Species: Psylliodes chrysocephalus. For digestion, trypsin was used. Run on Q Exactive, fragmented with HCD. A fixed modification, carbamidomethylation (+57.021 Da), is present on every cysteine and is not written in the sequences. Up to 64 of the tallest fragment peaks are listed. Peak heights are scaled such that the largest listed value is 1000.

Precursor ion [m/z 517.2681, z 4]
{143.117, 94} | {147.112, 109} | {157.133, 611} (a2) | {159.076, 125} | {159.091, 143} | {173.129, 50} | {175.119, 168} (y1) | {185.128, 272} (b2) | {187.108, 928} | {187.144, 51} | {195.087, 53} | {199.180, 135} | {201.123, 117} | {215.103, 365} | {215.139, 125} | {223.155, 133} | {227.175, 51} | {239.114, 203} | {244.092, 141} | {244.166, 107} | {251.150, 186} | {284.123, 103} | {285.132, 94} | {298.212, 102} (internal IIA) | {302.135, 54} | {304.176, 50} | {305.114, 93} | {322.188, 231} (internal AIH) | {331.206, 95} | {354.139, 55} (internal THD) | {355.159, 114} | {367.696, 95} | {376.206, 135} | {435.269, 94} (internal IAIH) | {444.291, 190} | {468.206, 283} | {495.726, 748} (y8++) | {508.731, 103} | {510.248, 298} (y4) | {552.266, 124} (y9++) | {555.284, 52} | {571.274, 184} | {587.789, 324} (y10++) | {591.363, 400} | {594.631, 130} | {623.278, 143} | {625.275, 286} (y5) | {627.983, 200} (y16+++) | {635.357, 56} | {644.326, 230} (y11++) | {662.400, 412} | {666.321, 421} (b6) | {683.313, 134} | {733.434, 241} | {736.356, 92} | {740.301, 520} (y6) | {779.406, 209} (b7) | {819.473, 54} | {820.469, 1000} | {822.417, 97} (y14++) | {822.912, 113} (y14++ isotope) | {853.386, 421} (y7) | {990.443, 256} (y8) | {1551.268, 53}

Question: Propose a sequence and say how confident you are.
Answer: ALTHDQIIAIHIDN(deam)GFMR - almost certain